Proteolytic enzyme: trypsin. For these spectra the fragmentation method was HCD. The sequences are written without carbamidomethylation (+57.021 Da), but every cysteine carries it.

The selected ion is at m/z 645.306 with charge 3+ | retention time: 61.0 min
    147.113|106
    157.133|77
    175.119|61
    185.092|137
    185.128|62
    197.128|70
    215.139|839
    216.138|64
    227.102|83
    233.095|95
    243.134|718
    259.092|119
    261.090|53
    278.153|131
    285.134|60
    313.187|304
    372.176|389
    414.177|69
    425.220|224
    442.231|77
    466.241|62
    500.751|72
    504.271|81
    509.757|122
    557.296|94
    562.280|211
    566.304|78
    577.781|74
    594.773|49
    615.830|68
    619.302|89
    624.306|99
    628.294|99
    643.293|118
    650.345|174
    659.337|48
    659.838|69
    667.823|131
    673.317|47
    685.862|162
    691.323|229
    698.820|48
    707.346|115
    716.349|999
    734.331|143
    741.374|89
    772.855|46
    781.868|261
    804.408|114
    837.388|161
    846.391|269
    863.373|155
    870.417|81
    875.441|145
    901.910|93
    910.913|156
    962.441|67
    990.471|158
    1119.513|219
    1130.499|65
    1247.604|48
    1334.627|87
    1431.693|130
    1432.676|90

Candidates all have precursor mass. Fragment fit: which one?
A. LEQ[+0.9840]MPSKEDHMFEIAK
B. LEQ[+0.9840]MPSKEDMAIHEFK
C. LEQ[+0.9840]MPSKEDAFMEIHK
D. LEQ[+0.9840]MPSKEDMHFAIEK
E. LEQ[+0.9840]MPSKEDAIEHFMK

Option E. Matched b and y ions stand at 15 for A, 15 for B, 17 for C, 15 for D and 21 for E.

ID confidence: 99%
Identified fragments: 716.349 is y(12)^2+ | 215.139 is a(2) | 243.134 is b(2) | 372.176 is b(3) | 313.187 is int(PSK) | 846.391 is y(14)^2+ | 781.868 is y(13)^2+ | 691.323 is y(5) | 425.220 is y(3) | 1119.513 is y(9) | 562.280 is y(4) | 837.388 is y(14)-18^2+ | 990.471 is y(8) | 910.913 is y(15)^2+ | 875.441 is y(7) | 185.092 is int(PS) | 278.153 is y(2) | 667.823 is y(11)^2+ | 1431.693 is y(12) | 259.092 is int(EQ[+0.9840]) | 707.346 is y(12)-18^2+ | 804.408 is y(6) | 147.113 is y(1) | 624.306 is y(10)^2+ | 628.294 is int(PSKEDA) | 233.095 is int(Q[+0.9840]M-28) | 901.910 is y(15)-18^2+ | 1334.627 is y(11) | 442.231 is int(PSKE) | 157.133 is int(AI-28) | 414.177 is int(EHF) | 1130.499 is b(10) | 185.128 is int(AI) | 285.134 is int(HF) | 261.090 is int(Q[+0.9840]M) | 1247.604 is y(10) | 673.317 is y(5)-18